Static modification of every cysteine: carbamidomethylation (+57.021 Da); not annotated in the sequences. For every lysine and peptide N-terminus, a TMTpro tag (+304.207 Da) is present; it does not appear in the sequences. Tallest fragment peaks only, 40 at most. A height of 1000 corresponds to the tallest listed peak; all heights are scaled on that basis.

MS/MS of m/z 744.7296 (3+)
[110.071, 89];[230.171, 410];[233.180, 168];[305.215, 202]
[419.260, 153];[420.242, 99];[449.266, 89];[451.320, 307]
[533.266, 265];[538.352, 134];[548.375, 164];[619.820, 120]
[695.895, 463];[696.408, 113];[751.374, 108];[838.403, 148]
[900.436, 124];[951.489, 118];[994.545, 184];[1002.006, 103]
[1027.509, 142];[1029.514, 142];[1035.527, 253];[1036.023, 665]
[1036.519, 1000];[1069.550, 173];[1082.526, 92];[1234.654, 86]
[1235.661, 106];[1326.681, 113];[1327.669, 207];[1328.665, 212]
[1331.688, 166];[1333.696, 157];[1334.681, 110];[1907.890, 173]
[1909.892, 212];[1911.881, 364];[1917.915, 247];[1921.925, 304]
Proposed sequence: GSMGNSIMRPNSSASK
Confidence: 0.99
Formula: C79[13C]14H160N24[15N]4O30S2; Precursor error: +1.0 ppm; Backbone bonds with an ion: 8 of 15; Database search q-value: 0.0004; Neutral mass: 2231.167 Da; Order not shown by the fragments: G1-S2, M3-N5, P10-A14
Marked peaks:
ion	m/z
tag ion	305.215
b2	449.266
y1	451.320
y2	538.352
b9²⁺	619.820
b5	751.374
b6	838.403
b7	951.489
y7	994.545
b8	1082.526

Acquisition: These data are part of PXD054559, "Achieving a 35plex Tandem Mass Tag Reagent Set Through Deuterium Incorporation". The sample material stems from Homo sapiens. The sample: material: cells. Digestion was done with trypsin. The fragmentation method was HCD.